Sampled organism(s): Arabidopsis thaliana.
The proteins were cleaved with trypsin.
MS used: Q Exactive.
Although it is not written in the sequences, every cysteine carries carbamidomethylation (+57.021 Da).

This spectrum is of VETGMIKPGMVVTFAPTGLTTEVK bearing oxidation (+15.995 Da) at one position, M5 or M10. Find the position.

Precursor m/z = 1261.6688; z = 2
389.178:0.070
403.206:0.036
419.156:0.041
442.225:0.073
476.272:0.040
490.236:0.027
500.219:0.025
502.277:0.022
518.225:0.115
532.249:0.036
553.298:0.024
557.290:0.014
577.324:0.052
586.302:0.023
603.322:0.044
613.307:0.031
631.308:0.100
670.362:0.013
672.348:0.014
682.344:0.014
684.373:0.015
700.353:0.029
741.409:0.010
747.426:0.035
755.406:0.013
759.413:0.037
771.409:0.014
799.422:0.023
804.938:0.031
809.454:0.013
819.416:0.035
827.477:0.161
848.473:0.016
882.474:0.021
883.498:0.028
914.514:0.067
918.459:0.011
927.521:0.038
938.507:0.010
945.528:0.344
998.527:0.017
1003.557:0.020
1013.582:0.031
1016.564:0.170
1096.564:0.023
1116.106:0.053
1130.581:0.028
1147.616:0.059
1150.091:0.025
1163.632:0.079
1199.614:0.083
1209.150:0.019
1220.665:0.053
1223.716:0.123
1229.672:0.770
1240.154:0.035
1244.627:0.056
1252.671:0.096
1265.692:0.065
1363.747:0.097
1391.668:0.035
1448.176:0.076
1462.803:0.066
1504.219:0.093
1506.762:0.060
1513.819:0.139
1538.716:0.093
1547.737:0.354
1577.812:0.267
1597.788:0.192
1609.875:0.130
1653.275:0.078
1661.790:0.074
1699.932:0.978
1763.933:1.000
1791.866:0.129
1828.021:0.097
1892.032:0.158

The modification is placed on M10, which gives VETGMIKPGM[+15.9949]VVTFAPTGLTTEVK. The observation of y15 at 1609.875, y17 at 1763.933 and y18 at 1892.032 is consistent with M10 and inconsistent with M5.

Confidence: very strong, 99%
What each peak is:
476.272: y4
577.324: y5
747.426: y7
848.473: y8
945.528: y9
1016.564: y10
1163.632: y11
1363.747: y13
1462.803: y14
1609.875: y15
1763.933: y17
882.474: y17++
1892.032: y18
1147.616: y22++
518.225: b5
631.308: b6
759.413: b7
1506.762: b14
1577.812: b15
927.521: y9-H2O
1699.932: y17-CH4SO
1828.021: y18-CH4SO
500.219: b5-H2O
613.307: b6-H2O
741.409: b7-H2O
1513.819: b15-CH4SO
1130.581: b22-NH3++
490.236: a5
603.322: a6
1229.672: prec-CH4SO++
1252.671: prec-H2O++